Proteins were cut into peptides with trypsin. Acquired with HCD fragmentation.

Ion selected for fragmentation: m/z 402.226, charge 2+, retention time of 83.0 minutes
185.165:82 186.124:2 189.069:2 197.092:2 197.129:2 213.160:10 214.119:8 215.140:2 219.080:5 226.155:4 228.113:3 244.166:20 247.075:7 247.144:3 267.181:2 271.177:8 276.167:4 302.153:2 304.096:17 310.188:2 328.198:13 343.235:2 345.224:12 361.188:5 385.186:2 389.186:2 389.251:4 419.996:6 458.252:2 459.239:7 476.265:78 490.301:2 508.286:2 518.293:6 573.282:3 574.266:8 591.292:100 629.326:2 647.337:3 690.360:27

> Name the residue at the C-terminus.
Arginine [R].

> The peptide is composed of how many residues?
A total of 7 residues.

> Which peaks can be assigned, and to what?
345.224 y3 +GLR
476.265 y4 +M
591.292 y5 +D
690.360 y6 +V
213.160 b2 +LV
271.177 y2-NH3
328.198 y3-NH3
458.252 y4-H2O
459.239 y4-NH3
573.282 y5-H2O
574.266 y5-NH3
185.165 a2
189.069 internal MG
219.080 internal DM-CO
247.075 internal DM
302.153 internal MGL
304.096 internal DMG

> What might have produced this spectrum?
LVDMGLR
Probability: 99%
Next best: n/a

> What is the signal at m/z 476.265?
m/z 476.265 represents y4, namely the last 4 residues (MGLR), charge 1+.

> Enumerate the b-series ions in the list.
b2.

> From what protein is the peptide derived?
Uncharacterized protein (CT1773, Q8KBL3), residues 159 to 165.